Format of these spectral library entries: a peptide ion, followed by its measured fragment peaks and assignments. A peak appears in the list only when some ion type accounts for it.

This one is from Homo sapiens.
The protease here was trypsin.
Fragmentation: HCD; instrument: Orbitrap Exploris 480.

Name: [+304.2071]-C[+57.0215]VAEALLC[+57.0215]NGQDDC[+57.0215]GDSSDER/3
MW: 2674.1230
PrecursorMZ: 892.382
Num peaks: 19
175.119 288 y1
201.087 124 AE internal
275.081 66 C[+57.0215]N internal
304.161 539 y2
305.214 80 whole tag
332.102 77 C[+57.0215]NG internal
465.245 203 b1
564.313 367 b2
593.252 302 y5
635.350 345 b3
764.393 669 b4
765.302 151 y7
835.430 999 b5
925.331 234 y8
948.515 449 b6
1040.359 168 y9
1061.599 103 b7
1155.385 172 y10
1340.466 102 y12
Chance of being right: 99%